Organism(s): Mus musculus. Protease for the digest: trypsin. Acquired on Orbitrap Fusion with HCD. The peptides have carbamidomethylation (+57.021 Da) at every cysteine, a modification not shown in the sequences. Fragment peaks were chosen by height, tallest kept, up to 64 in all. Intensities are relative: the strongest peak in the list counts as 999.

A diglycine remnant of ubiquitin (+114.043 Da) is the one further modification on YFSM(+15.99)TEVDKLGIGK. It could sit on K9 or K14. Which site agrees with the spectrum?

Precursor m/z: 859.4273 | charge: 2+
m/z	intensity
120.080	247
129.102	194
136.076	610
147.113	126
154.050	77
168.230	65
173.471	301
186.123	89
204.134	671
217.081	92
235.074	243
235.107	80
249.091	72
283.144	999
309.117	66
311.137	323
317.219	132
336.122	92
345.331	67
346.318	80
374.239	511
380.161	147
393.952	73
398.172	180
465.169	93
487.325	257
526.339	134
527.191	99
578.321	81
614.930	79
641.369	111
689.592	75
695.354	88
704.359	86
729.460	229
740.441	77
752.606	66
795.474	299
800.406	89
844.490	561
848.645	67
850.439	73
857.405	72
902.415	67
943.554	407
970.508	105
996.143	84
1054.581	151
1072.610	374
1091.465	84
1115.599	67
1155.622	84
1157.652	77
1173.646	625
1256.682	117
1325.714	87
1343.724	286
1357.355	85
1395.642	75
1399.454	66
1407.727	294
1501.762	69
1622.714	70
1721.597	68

Site = K9; peptide = YFSM(+15.99)TEVDK(+114.04)LGIGK. ion(s): y2 at 204.134, y4 at 374.239 and y5 at 487.325 | fits: K9 | does not fit: K14.

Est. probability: 99%
Fragment ions: 120.08 [immonium F], 129.10 [y1-H2O], 136.08 [immonium Y], 147.11 [y1], 186.12 [y2-H2O], 204.13 [y2], 235.07 [int. SM(+15.99)], 235.11 [int. FS], 249.09 [int. M(+15.99)T], 283.14 [a2], 311.14 [b2], 317.22 [y3], 336.12 [int. SM(+15.99)T], 374.24 [y4], 380.16 [b3-H2O], 398.17 [b3], 487.33 [y5], 527.19 [b4-H2O], 578.32 [y10-H2O^2+], 695.35 [y12-H2O^2+], 704.36 [y12^2+], 729.46 [y6], 844.49 [y7], 943.55 [y8], 1054.58 [y9-H2O], 1072.61 [y9], 1155.62 [y10-H2O], 1173.65 [y10], 1256.68 [y11-CH4SO], 1343.72 [y12-CH4SO], 1407.73 [y12]